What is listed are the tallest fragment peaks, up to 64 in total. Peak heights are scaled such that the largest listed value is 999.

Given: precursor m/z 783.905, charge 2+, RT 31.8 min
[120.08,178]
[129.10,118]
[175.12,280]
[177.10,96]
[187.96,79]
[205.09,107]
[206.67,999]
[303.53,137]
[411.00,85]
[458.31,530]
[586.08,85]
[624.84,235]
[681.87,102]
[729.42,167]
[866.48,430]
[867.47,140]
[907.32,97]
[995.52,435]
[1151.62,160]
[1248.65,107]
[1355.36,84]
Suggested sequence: GFGGPGVEHGVDGIIR
Reliability: confident
Molecular formula: C69H107N21O21 | Theoretical neutral mass: 1565.7950 Da | Backbone bonds with an ion: 8 of 15 | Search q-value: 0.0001 | Source protein: UPF0273 protein PF1931 (PF1931, Q8TZQ5) | Protein's organism: Pyrococcus furiosus | Neutral mass: 1565.795 Da | Residues the ladder does not order: G1-F2, G6-V7, G10-D12, G13-I15
Matched peaks: 458.31 (y4) | 995.52 (y9) | 866.48 (y8) | 175.12 (y1) | 624.84 (y12(2+)) | 120.08 (F immonium) | 729.42 (y7) | 1151.62 (y11) | 1248.65 (y12) | 205.09 (b2) | 681.87 (y14(2+)) | 177.10 (a2)

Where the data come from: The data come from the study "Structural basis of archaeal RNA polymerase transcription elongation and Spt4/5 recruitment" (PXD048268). Source species: Pyrococcus furiosus. Proteolysis: trypsin. Instrument: Q Exactive HF.